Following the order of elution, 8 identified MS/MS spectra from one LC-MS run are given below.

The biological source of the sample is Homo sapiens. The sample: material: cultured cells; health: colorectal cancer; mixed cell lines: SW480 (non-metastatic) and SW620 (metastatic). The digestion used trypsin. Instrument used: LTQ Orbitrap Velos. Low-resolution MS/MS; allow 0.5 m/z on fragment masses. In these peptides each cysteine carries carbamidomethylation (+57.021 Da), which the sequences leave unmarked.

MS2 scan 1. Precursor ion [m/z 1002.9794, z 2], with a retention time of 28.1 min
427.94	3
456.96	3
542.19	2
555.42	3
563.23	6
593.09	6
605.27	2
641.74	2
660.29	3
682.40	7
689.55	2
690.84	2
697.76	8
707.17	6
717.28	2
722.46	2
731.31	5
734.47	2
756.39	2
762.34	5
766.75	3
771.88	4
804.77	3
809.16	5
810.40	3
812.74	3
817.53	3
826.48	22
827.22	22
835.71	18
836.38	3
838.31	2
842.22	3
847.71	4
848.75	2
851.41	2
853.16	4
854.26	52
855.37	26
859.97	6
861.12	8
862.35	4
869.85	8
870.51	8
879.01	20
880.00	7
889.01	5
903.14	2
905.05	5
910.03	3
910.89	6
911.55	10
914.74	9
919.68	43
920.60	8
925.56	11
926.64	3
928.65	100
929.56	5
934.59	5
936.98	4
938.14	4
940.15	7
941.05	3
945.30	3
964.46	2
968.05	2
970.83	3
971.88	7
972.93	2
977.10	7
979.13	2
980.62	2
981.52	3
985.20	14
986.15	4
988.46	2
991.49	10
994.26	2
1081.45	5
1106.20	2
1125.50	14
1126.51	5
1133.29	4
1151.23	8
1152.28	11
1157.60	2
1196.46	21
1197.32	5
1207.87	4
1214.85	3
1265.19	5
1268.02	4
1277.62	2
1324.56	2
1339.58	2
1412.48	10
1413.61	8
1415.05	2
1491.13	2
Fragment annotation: 809.16 is y7 | 854.26 is b8 | 1125.50 is b11 | 1196.46 is b12 | 1412.48 is b14 | 879.01 is b17^2 | 928.65 is b18^2 | 836.38 is b8-H2O | 697.76 is y14^2 or b14-H2O^2 | 826.48 is b16-H2O^2 or a8 | 925.56 is y18-H2O^2 or b9 | 855.37 is b8 13C | 1126.51 is b11 13C | 1197.32 is b12 13C | 1413.61 is b14 13C
Peptide call: HYRGPAGDATVASEKESVM
Match confidence: 0.99
Modifications: none
Chemical formula: C84H133N25O30S
Error: +3.6 ppm
Observed mass: 2003.944 Da
Residues whose order the peaks leave open: H1-D8, A9-V11, S13-E14, K15-S17

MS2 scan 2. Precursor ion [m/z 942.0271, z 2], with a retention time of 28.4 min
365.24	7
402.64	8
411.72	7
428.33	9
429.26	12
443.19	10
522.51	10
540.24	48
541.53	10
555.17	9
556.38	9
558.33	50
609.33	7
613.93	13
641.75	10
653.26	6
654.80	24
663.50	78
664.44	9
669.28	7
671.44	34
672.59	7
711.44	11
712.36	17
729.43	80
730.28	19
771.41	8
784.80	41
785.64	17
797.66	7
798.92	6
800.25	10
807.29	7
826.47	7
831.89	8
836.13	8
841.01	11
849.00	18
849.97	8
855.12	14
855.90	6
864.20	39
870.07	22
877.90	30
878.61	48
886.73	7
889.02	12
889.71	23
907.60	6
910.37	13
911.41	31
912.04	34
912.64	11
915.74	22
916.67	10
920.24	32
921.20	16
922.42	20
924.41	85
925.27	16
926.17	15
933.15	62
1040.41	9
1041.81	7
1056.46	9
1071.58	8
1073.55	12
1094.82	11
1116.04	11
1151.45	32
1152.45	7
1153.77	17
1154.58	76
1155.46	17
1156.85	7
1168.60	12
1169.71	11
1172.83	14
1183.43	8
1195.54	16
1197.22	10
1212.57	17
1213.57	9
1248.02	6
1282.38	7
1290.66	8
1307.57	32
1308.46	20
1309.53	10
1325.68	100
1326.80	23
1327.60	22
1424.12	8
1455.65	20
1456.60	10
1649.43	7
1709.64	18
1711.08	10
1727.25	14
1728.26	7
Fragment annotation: 428.33 is y3 | 729.43 is y6 | 1212.57 is y11 | 1325.68 is y12 | 663.50 is y12^2 | 784.80 is y14^2 | 877.90 is y16^2 | 443.19 is b4 | 558.33 is b5 | 671.44 is b6 | 1154.58 is b11 | 1455.65 is b14 | 855.12 is b16^2 | 711.44 is y6-H2O | 826.47 is y7-H2O | 540.24 is b5-H2O | 653.26 is b6-H2O | 807.29 is b8-H2O | 933.15 is precursor-H2O^2 | 672.59 is b6 13C | 730.28 is y6 13C | 1155.46 is b11 13C | 1213.57 is y11 13C | 1326.80 is y12 13C | 1456.60 is b14 13C
Peptide call: KGEKDIPGLTDTTVPRR
Match confidence: 0.99
Modifications: none
Chemical formula: C80H139N25O27
Error: +6.6 ppm
Observed mass: 1882.040 Da
Residues whose order the peaks leave open: G2-E3, P7-D11, T12-V14, P15-R16

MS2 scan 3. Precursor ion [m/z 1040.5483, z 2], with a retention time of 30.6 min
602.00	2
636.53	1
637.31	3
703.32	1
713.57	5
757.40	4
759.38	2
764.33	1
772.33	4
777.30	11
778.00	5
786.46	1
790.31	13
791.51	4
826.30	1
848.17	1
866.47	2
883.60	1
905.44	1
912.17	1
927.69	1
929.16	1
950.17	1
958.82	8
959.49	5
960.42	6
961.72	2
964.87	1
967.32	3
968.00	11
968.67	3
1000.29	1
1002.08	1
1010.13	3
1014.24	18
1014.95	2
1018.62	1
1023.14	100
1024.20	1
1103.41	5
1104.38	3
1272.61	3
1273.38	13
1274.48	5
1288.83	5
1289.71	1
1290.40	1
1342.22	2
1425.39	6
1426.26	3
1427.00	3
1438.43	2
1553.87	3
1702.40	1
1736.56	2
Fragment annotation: 703.32 is y6 | 790.31 is y7 | 1103.41 is y10 | 713.57 is y13^2 | 1553.87 is y14 | 777.30 is y14^2 | 772.33 is y7-H2O | 637.31 is b6-H2O | 959.49 is b9-H2O | 960.42 is b9-NH3 | 1272.61 is b12-H2O | 1273.38 is b12-NH3 | 958.82 is b18-H2O^2 or b18-NH3^2 | 1104.38 is y10 13C | 1274.48 is b12-NH3 13C
Peptide call: QGLLDKHGKPTDSTPATWK
Match confidence: 0.99
Modifications: none
Chemical formula: C92H146N26O29
Error: +3.4 ppm
Observed mass: 2079.082 Da
Residues whose order the peaks leave open: Q1-D5, H7-K9, P10-D12, T14-K19

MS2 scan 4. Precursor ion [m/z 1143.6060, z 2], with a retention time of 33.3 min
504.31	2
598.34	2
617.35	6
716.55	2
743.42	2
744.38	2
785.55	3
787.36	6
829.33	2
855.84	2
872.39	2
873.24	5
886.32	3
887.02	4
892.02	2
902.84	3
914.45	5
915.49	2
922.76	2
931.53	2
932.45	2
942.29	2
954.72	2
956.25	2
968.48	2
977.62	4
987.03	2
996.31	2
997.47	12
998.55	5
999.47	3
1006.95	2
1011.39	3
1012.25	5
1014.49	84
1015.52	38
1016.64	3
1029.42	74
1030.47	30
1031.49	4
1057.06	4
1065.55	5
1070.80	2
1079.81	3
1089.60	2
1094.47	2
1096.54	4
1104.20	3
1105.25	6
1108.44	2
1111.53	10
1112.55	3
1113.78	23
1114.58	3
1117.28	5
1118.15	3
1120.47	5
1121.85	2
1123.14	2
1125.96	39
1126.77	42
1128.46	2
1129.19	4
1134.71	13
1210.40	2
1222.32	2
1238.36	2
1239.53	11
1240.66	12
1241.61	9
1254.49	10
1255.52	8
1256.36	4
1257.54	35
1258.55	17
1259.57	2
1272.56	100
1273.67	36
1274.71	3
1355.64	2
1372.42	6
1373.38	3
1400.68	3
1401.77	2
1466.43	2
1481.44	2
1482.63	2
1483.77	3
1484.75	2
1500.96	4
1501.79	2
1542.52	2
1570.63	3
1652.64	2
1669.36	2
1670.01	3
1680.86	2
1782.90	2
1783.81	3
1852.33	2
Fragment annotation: 617.35 is y5 | 787.36 is y7 | 1014.49 is y9 | 1257.54 is y11 | 914.45 is b7 | 1029.42 is b8 | 1272.56 is b10 | 1400.68 is b11 | 1570.63 is b13 | 1782.90 is b15 | 997.47 is y9-NH3 | 1111.53 is y10-H2O | 1239.53 is y11-H2O | 1240.66 is y11-NH3 | 1355.64 is y12-NH3 | 1483.77 is y13-H2O | 1011.39 is b8-H2O | 1254.49 is b10-H2O | 1482.63 is b12-NH3 | 1134.71 is precursor-H2O^2 | 915.49 is b7 13C | 998.55 is y9-NH3 13C | 1015.52 is y9 13C | 1030.47 is b8 13C | 1241.61 is y11-NH3 13C | 1258.55 is y11 13C | 1273.67 is b10 13C | 1401.77 is b11 13C
Peptide call: KWQVSREDQDKVAVLSQNR
Match confidence: 0.99
Modifications: none
Chemical formula: C97H160N32O32
Error: +4.3 ppm
Observed mass: 2285.197 Da
Residues whose order the peaks leave open: K1-E7, Q9-D10, S16-R19

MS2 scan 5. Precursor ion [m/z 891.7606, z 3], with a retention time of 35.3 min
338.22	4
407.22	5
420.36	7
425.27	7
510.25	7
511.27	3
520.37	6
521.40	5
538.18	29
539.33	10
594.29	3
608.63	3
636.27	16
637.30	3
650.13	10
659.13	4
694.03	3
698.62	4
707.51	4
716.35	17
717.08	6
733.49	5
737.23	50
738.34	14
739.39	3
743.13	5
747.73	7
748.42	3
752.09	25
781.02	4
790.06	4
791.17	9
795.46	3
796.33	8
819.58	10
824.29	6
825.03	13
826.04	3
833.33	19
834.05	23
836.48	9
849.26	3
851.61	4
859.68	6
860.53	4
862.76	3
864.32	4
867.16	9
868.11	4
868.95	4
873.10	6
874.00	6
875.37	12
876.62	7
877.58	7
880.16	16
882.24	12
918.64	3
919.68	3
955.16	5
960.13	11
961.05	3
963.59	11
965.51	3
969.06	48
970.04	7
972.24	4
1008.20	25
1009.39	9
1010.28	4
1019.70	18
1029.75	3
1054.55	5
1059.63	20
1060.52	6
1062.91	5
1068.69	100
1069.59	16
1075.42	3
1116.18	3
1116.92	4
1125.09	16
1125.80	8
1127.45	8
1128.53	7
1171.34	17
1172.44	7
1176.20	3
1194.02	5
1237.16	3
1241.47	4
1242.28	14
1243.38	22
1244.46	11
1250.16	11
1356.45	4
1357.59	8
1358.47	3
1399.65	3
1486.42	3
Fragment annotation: 636.27 is y5 | 737.23 is y6 | 836.48 is y7 | 1008.20 is y9 | 1171.34 is y10 | 1242.28 is y11 | 1357.59 is y12 | 1486.42 is y13 | 963.59 is y17^2 | 1068.69 is y19^2 | 1125.09 is y20^2 | 1237.16 is y22^2 | 425.27 is b4 | 538.18 is b5 | 748.42 is b7 | 716.35 is b13^2 | 833.33 is b15^2 | 969.06 is b18^2 | 1062.91 is b20^2 | 1127.45 is b21^2 | 1250.16 is b23^2 | 875.37 is y8-H2O | 960.13 is b18-H2O^2 | 650.13 is b12-H2O^2 or b12-NH3^2 | 752.09 is b14^2 or b21^3 | 1019.70 is b19^2 or y18^2 | 1059.63 is b10 or y19-H2O^2 | 539.33 is b5 13C | 637.30 is y5 13C | 738.34 is y6 13C | 1009.39 is y9 13C | 1172.44 is y10 13C | 1358.47 is y12 13C
Peptide call: SLSHLPLHSSKEDAYDGVTSENMR
Match confidence: 0.99
Modifications: none
Chemical formula: C112H177N33O41S
Error: +3.7 ppm
Observed mass: 2672.260 Da
Residues whose order the peaks leave open: S1-L2, S3-H4, P6-L7, H8-K11, D16-G17, N22-M23

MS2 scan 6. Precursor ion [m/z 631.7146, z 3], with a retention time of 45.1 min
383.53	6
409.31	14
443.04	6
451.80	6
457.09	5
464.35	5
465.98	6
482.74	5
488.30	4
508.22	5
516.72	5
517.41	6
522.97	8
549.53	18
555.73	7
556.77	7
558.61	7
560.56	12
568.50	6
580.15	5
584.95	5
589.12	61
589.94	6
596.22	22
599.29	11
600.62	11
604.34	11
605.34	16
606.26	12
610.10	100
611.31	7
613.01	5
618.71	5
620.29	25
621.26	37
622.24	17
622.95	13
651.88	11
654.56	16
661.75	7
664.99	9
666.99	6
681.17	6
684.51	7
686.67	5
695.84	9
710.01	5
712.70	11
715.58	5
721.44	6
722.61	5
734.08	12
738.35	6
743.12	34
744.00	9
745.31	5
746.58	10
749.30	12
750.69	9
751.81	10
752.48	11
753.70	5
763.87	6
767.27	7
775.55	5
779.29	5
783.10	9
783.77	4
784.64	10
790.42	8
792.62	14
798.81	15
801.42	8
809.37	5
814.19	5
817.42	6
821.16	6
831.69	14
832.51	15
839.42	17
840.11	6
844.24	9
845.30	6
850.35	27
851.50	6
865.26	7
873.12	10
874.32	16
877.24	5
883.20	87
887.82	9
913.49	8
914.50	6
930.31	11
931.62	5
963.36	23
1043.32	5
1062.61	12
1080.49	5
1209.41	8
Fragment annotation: 409.31 is y3 | 621.26 is y5 | 749.30 is y6 | 850.35 is y7 | 963.36 is y8 | 1062.61 is y9 | 605.34 is y10^2 | 775.55 is y13^2 | 839.42 is y14^2 | 883.20 is y15^2 | 589.12 is y15^3 | 684.51 is b6 | 743.12 is b13^2 | 792.62 is b14^2 | 734.08 is b13-H2O^2 | 622.24 is y5 13C | 851.50 is y7 13C
Peptide call: KSKNILFVITKPDVYK
Match confidence: 0.99
Modifications: none
Chemical formula: C90H149N21O23
Error: +4.5 ppm
Observed mass: 1892.122 Da
Residues whose order the peaks leave open: N4-L6, P12-D13, Y15-K16

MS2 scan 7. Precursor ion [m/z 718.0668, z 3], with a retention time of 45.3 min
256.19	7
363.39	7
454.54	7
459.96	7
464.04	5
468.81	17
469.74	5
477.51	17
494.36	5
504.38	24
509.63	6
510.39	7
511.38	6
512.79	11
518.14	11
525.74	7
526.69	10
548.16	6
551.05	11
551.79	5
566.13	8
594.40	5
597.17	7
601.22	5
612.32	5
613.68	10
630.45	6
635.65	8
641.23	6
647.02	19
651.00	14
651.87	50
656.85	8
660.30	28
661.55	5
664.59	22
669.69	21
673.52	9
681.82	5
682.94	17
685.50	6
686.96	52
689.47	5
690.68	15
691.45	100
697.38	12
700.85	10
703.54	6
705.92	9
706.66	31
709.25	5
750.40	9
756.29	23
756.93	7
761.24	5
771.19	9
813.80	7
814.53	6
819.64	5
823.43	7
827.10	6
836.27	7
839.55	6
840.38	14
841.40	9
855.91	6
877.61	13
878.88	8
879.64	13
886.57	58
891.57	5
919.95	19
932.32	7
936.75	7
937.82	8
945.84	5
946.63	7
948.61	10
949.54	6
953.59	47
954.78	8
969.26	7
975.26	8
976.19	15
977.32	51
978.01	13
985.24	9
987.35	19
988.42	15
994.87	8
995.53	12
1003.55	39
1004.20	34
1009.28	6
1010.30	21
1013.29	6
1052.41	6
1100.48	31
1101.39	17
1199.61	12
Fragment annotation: 597.17 is y5 | 987.35 is y8 | 1100.48 is y9 | 551.05 is y9^2 | 1199.61 is y10 | 771.19 is y13^2 | 891.57 is y15^2 | 256.19 is b2 | 612.32 is b5 | 953.59 is b8 | 477.51 is b8^2 | 1052.41 is b9 | 526.69 is b9^2 | 1003.55 is b17^2 | 594.40 is b5-H2O | 840.38 is y7 or b7 | 954.78 is b8 13C | 988.42 is y8 13C | 1101.39 is y9 13C
Peptide call: VRDKLNNLVLFDKATYDK
Match confidence: 0.99
Modifications: none
Chemical formula: C97H158N26O29
Error: +4.5 ppm
Observed mass: 2151.179 Da
Residues whose order the peaks leave open: V1-R2, K4-L5, N6-L8, F11-K13, A14-D17

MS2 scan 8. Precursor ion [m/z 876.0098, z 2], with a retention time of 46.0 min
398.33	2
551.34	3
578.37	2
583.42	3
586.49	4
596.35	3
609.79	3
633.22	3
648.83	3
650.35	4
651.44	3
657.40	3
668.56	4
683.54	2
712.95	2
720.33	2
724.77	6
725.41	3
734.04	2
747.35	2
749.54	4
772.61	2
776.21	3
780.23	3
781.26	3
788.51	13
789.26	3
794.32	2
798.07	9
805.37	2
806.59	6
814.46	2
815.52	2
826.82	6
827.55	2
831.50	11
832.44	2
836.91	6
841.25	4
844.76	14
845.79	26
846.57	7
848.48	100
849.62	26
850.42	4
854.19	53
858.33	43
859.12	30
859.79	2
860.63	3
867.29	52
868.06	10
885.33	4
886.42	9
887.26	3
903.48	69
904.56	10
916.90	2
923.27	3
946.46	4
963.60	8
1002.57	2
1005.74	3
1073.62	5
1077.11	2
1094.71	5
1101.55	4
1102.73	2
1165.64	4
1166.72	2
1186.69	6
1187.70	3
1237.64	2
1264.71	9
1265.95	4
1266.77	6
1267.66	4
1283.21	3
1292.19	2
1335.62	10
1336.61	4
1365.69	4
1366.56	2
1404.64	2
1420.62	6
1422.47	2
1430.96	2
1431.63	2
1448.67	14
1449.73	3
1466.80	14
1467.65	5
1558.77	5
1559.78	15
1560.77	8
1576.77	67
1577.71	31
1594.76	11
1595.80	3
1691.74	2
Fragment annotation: 650.35 is y5 | 749.54 is y6 | 848.48 is y7 | 963.60 is y8 | 1094.71 is y9 | 1165.64 is y10 | 1266.77 is y11 | 1365.69 is y12 | 1466.80 is y13 | 1594.76 is y14 | 798.07 is y14^2 | 586.49 is b5 | 657.40 is b6 | 788.51 is b7 | 903.48 is b8 | 1002.57 is b9 | 1101.55 is b10 | 1264.71 is b11 | 1335.62 is b12 | 1448.67 is b13 | 1576.77 is b14 | 398.33 is y3-H2O | 831.50 is y7-NH3 | 946.46 is y8-NH3 | 886.42 is b8-NH3 | 1558.77 is b14-H2O | 1559.78 is b14-NH3 | 867.29 is precursor-H2O^2 | 832.44 is y7-NH3 13C | 849.62 is y7 13C | 887.26 is b8-NH3 13C | 904.56 is b8 13C | 1102.73 is b10 13C | 1166.72 is y10 13C | 1267.66 is y11 13C | 1336.61 is b12 13C | 1366.56 is y12 13C | 1467.65 is y13 13C | 1560.77 is b14-NH3 13C | 1577.71 is b14 13C | 1595.80 is y14 13C
Peptide call: RKTVTAMDVVYALKR
Match confidence: 0.99
Modifications: none
Chemical formula: C77H135N23O21S
Error: +7.2 ppm
Observed mass: 1750.005 Da
Residues whose order the peaks leave open: none